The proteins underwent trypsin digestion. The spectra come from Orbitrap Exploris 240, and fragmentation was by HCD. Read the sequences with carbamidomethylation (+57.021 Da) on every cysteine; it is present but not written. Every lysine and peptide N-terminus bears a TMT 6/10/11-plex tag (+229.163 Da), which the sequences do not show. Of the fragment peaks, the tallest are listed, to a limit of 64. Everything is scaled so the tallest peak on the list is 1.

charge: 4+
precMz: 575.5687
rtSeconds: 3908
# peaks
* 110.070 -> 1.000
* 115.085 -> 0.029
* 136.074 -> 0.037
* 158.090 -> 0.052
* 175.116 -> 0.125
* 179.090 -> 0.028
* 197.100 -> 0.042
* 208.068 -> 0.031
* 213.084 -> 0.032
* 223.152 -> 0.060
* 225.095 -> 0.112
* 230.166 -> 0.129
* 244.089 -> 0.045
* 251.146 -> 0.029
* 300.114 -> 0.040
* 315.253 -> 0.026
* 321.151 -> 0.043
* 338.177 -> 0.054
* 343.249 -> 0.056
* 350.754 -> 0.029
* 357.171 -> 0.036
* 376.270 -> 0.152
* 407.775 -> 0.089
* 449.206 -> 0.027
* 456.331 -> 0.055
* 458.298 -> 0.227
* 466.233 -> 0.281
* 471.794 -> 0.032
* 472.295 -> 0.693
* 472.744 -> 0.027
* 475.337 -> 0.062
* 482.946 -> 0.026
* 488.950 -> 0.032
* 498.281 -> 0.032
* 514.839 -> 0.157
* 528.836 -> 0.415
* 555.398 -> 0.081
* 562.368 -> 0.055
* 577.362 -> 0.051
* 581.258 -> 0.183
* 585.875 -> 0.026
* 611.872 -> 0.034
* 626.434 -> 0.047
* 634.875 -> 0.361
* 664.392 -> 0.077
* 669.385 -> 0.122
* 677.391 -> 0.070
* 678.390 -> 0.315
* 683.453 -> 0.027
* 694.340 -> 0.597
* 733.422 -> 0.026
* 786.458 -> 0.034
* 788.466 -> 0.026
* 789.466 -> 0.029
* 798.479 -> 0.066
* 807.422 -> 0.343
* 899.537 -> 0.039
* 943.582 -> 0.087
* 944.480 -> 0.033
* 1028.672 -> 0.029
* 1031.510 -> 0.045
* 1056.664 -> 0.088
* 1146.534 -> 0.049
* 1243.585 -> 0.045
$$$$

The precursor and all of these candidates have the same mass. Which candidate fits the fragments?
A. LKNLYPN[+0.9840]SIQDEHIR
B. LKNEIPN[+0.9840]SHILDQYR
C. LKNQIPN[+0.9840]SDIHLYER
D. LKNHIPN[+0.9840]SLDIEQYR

Option: B; peptide: LKNEIPN[+0.9840]SHILDQYR.

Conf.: 0.99
Peaks accounted for:
110.070: immonium H
136.074: immonium Y
158.090: y1-NH3
175.116: y1
197.100: internal SH-CO
213.084: internal PN[+0.9840]
223.152: internal HI-CO
225.095: internal SH
230.166: cleaved tag
244.089: internal NE
251.146: internal HI
300.114: internal PN[+0.9840]S
315.253: a1
321.151: y2-NH3
338.177: y2
343.249: b1
350.754: b2++
357.171: internal NEI
407.775: b3++
449.206: y3-NH3
466.233: y3
472.295: b4++
472.744: y7++
498.281: b9+++
528.836: b5++
577.362: b6++
581.258: y4
634.875: b7++
669.385: b8-H2O++
678.390: b8++
694.340: y5
807.422: y6
943.582: b4
944.480: y7
1028.672: a5
1031.510: y8
1056.664: b5
1146.534: y9
1243.585: y10